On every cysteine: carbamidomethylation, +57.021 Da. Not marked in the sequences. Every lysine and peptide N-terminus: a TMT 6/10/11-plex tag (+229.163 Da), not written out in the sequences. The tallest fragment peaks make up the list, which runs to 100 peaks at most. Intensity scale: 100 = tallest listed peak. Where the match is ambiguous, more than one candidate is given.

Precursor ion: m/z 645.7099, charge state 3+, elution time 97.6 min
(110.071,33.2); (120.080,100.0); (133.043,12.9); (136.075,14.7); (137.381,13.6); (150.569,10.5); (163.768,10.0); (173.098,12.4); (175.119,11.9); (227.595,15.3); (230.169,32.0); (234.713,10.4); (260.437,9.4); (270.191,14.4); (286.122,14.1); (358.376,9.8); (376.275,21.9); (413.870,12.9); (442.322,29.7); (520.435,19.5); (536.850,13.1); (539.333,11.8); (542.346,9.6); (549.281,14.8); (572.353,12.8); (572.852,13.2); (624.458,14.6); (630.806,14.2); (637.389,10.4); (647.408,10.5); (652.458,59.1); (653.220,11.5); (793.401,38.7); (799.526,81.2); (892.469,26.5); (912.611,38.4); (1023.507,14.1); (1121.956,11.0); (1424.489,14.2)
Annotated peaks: y(1) +R (175.12); y(5) (549.28); y(7) +FP (793.40); y(8) +V (892.47); y(9) +M (1023.51); b(2) +VL (442.32); b(4) +PL (652.46); b(5) +F (799.53); b(6) +L (912.61); internal-PGM (286.12); Imm-F (120.08); whole tag (230.17)
Leading candidate: VLPLFLMVFPGMVSR (confidence 99%)
Modified residues: only the fixed ones | Elemental formula: C90[13C]4H152N19[15N]O19S2 | Monoisotopic mass: 1934.1089 Da | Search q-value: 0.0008 | Protein: Sodium/myo-inositol cotransporter 2 (Slc5a11, Q8K0E3) | Measured neutral mass: 1934.108 Da

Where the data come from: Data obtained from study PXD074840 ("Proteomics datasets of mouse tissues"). organism=Mus musculus. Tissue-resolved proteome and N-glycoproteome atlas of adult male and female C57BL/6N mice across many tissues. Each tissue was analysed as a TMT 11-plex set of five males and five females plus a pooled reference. Recorded for this sample: strain: C57BL/6N; sex: male and female mixed in TMT set. The protease here was trypsin. The spectra come from Orbitrap Exploris 240, and fragmentation was by HCD.